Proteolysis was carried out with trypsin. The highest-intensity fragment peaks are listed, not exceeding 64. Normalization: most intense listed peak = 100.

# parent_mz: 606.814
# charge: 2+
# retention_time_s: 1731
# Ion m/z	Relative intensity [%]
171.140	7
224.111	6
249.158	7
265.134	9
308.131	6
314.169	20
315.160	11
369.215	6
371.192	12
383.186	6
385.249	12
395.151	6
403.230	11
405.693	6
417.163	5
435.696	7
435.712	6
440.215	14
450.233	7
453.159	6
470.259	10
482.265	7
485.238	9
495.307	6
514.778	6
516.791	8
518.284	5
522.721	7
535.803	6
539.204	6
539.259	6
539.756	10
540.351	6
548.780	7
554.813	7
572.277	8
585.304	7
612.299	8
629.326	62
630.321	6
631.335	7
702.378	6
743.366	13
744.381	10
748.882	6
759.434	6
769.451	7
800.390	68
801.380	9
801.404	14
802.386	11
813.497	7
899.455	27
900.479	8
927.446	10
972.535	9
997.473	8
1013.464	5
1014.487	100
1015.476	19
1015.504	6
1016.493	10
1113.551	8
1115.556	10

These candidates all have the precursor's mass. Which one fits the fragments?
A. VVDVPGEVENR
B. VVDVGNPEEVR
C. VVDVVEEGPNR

Chosen: B (VVDVGNPEEVR).

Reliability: very strong
Assignments: y_3 403.230, y_5 629.326, y_6 743.366, y_7 800.390, y_8 899.455, y_8 2+ 450.233, y_9 1014.487, y_10 1113.551, b_3 314.169, b_5 470.259, y_5-NH3 612.299, int VDVG 371.192